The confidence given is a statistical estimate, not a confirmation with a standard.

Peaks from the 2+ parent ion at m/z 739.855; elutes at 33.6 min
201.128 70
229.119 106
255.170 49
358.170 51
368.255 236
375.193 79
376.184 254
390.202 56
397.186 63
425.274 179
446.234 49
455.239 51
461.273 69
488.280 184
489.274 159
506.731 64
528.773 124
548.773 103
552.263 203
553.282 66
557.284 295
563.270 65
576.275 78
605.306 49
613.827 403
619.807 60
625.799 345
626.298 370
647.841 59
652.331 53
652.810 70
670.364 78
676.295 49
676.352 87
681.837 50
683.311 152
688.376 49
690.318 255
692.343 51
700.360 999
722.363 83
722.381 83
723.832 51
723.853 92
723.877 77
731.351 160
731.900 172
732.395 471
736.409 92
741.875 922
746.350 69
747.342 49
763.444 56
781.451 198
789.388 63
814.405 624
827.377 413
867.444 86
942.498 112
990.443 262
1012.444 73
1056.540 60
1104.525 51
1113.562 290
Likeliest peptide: LDFLYHNWNEK
Probability correct: 0.99
Alternatives: -
Molecular formula: C70H95N17O19 | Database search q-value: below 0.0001 | Observed mass: 1477.695 Da | Residues the ladder does not order: N9-K11
Peaks accounted for:
229.119 → b2+
358.170 → b3-H2O+
376.184 → b3+
390.202 → y3+
461.273 → a4+
489.274 → b4+
552.263 → y8++
576.275 → y4+
625.799 → y9++
626.298 → y9++ M+1
652.331 → b5+
683.311 → y10++
690.318 → y5+
731.351 → precursor-NH3++
789.388 → b6+
827.377 → y6+
990.443 → y7+

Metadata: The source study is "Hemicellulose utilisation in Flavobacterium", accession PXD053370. The origin of the sample is Flavobacterium sp. F52. The sample: strain: DSM2064 (UW101); material: whole cells; medium: minimal A medium with glucose. Cleaved with trypsin. The instrument in this experiment was Orbitrap Fusion.